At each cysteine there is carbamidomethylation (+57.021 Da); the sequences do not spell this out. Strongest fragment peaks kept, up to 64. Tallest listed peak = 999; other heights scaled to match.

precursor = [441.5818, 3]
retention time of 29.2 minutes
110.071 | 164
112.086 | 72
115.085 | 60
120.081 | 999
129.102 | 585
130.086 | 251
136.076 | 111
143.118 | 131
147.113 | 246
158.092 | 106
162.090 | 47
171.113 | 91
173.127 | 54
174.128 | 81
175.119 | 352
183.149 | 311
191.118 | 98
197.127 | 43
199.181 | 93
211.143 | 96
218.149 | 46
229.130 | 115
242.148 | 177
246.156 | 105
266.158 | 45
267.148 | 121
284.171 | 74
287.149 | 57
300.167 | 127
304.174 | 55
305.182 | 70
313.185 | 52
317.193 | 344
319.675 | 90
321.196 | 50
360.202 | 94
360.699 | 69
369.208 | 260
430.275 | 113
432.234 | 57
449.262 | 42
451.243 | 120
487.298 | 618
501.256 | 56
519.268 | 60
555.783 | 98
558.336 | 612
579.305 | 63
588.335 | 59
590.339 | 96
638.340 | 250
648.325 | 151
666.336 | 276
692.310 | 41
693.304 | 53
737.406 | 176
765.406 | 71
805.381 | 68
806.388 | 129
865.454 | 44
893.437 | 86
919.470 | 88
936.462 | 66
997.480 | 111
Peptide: FFRQSVAGLAAR
Est. probability: 99%
Molecular formula: C60H95N19O15 | Precursor error: -1.5 ppm | Share of listed intensity explained: 57% | Bond coverage: 10 of 11
Peak identities: 112.09 -> imm(R-NH3); 120.08 -> imm(F); 143.12 -> VA-CO internal; 158.09 -> y1-NH3; 171.11 -> VA internal; 175.12 -> y1; 229.13 -> y2-NH3; 242.15 -> AGL internal; 246.16 -> y2; 267.15 -> a2; 300.17 -> y3-NH3; 304.17 -> FR internal; 313.19 -> AGLA internal; 317.19 -> y3; 430.28 -> y4; 432.23 -> FRQ internal; 451.24 -> b3; 487.30 -> y5; 519.27 -> FRQS internal; 558.34 -> y6; 579.31 -> b4; 588.34 -> y11^2; 638.34 -> a5; 648.33 -> b5-H2O; 666.34 -> b5; 737.41 -> a6; 765.41 -> b6

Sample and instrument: Recorded for this sample: run type: standard. The technique used to fragment the peptides was HCD. The peptides are synthetic standards.